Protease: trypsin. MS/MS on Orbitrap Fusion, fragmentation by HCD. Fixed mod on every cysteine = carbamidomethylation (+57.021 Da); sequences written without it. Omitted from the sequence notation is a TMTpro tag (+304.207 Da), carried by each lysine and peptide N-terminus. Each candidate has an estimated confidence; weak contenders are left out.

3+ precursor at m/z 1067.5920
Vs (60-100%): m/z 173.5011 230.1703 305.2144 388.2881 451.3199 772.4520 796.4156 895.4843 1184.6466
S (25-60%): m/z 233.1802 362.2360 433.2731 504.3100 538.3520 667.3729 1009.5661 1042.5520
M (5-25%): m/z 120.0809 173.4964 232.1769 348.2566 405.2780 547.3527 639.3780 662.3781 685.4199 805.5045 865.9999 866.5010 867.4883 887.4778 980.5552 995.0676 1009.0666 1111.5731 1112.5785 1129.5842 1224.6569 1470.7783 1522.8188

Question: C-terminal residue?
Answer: K = lysine.

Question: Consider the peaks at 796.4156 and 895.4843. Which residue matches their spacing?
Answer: Measured gap 99.0687 versus residue mass 99.0684: a match to valine (V).

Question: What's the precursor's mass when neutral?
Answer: Applying (m/z − 1.00728) × 3 yields 3199.754 Da.

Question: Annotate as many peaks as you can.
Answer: [(305.2144, "tag ion"), (796.4156, "b5"), (1184.6466, "y8"), (451.3199, "y1"), (895.4843, "b6"), (772.4520, "y4"), (504.3100, "b3"), (433.2731, "b2"), (362.2360, "b1"), (538.3520, "y2"), (1009.5661, "b13++ iso1"), (667.3729, "b4"), (1042.5520, "b7"), (1129.5842, "b8"), (887.4778, "y5"), (866.5010, "y10++ iso1"), (865.9999, "y10++"), (1009.0666, "b13++"), (1224.6569, "b9-H2O"), (1470.7783, "b11"), (1112.5785, "b8-H2O iso1"), (547.3527, "int. NK"), (639.3780, "a4"), (1111.5731, "b8-H2O"), (405.2780, "a2"), (685.4199, "y3"), (120.0809, "imm F"), (662.3781, "int. DNK"), (867.4883, "a6")]

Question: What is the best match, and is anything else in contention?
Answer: GAAYEVFSIIDNKPSIDSFSK, 99%